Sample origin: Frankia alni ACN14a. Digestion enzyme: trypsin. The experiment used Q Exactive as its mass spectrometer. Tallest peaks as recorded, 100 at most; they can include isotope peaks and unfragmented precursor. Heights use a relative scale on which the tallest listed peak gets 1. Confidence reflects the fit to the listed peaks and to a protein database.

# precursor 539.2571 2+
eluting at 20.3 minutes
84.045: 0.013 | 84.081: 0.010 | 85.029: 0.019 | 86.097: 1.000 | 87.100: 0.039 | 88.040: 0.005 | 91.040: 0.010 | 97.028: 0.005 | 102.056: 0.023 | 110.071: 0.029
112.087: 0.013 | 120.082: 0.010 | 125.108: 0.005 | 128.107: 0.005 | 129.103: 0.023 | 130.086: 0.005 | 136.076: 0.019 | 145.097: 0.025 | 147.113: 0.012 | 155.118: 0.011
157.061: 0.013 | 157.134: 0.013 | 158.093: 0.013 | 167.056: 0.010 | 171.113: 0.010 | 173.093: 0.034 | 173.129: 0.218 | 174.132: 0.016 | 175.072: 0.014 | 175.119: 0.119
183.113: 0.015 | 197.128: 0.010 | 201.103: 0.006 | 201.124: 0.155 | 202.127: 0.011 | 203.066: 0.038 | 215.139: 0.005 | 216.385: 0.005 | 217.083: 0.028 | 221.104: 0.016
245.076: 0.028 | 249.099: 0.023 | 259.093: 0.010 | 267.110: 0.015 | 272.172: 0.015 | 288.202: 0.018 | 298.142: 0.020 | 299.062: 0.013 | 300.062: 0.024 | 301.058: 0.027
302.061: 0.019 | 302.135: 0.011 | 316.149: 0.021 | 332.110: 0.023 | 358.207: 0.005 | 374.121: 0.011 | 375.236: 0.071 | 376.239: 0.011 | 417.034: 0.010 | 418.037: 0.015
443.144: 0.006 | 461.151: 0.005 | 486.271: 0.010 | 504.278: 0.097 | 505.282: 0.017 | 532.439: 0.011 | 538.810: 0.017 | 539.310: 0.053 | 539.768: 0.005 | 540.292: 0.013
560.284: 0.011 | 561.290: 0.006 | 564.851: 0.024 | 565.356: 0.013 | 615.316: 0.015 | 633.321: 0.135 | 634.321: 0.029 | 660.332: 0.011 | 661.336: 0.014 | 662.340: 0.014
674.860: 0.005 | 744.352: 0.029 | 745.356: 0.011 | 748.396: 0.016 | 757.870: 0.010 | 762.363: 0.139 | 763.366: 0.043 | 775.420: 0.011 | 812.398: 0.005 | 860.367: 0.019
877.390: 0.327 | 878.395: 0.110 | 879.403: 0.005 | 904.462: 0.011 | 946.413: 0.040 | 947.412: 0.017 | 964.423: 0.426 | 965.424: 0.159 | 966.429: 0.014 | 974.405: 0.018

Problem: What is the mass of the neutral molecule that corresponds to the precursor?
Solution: The neutral mass is 1076.500 Da, from (m/z − 1.00728) × 2.

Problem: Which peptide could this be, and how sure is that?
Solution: ISDEEESIR
Estimated probability: 0.99
Close rivals: none

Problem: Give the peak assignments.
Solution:
| m/z | ion |
|---|---|
| 84.045 | imm(E-H2O) |
| 86.097 | imm(L/I) |
| 87.100 | imm(L/I) iso1 |
| 88.040 | imm(D) |
| 102.056 | imm(E) |
| 112.087 | imm(R-NH3) |
| 158.093 | y1-NH3+ |
| 173.129 | a2+ |
| 174.132 | a2+ iso1 |
| 175.072 | internal SD-CO |
| 175.119 | y1+ |
| 183.113 | b2-H2O+ |
| 201.124 | b2+ |
| 202.127 | b2+ iso1 |
| 203.066 | internal SD |
| 217.083 | internal ES |
| 245.076 | internal DE |
| 259.093 | internal EE |
| 288.202 | y2+ |
| 298.142 | b3-H2O+ |
| 316.149 | b3+ |
| 332.110 | internal SDE |
| 358.207 | y3-NH3+ |
| 374.121 | internal DEE |
| 375.236 | y3+ |
| 376.239 | y3+ iso1 |
| 461.151 | internal SDEE |
| 486.271 | y4-H2O+ |
| 504.278 | y4+ |
| 505.282 | y4+ iso1 |
| 615.316 | y5-H2O+ |
| 633.321 | y5+ |
| 634.321 | y5+ iso1 |
| 744.352 | y6-H2O+ |
| 745.356 | y6-H2O+ iso1 |
| 762.363 | y6+ |
| 763.366 | y6+ iso1 |
| 860.367 | y7-NH3+ |
| 877.390 | y7+ |
| 878.395 | y7+ iso1 |
| 879.403 | y7+ iso2 |
| 946.413 | y8-H2O+ |
| 947.412 | y8-H2O+ iso1 |
| 964.423 | y8+ |
| 965.424 | y8+ iso1 |
| 966.429 | y8+ iso2 |

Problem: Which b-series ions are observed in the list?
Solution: b2 and b3.

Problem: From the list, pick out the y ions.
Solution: y1, y2, y3, y4, y5, y6, y7 and y8.